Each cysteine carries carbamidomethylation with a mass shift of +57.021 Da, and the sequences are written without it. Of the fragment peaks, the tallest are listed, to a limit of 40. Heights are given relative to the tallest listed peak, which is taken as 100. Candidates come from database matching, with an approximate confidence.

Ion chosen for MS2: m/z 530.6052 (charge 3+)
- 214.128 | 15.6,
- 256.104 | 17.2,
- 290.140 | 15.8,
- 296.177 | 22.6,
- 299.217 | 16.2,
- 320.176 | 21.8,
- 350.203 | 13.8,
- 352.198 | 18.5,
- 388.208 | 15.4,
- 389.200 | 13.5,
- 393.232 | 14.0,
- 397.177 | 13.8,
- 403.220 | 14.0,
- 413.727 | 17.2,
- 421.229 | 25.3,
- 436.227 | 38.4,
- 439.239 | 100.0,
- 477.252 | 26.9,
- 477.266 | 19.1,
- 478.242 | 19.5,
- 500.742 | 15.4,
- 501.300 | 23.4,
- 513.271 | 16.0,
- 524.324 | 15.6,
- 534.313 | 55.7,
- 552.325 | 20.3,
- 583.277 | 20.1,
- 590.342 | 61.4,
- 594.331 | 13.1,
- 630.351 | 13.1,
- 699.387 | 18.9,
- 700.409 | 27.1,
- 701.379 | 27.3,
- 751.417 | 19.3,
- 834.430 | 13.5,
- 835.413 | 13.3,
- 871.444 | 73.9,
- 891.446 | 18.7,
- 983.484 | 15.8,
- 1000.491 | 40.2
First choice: SLHTLFGDELCKVA
Match confidence: 90%
Formula: C70H112N18O22S | Mass error: +1.2 ppm | Matched intensity: 61% | Backbone bonds with an ion: 7 of 13 | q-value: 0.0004 | Protein match: Albumin (ALB, P02769) | Protein's organism: Bos taurus | Termini: one end was not made by the enzyme | Residues whose order the peaks leave open: S1-T4, C11-A14
Labelled peaks:
| m/z | ion |
|---|---|
| 320.176 | b3-H2O |
| 350.203 | b6^2+ |
| 388.208 | internal CKV |
| 421.229 | b4-H2O |
| 436.227 | b8^2+ |
| 439.239 | b4 |
| 477.252 | y4 |
| 500.742 | b9^2+ |
| 524.324 | a5 |
| 534.313 | b5-H2O |
| 552.325 | b5 |
| 590.342 | y5 |
| 699.387 | b6 |
| 701.379 | y6-H2O |
| 834.430 | y7 |
| 871.444 | b8 |
| 891.446 | y8 |
| 1000.491 | b9 |

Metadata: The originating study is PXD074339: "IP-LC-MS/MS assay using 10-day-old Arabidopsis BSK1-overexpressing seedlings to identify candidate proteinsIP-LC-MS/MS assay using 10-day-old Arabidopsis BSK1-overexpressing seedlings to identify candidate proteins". Organism(s): Arabidopsis thaliana. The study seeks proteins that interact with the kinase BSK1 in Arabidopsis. The proteins underwent trypsin digestion. Instrument and fragmentation method: timsTOF Pro, CID.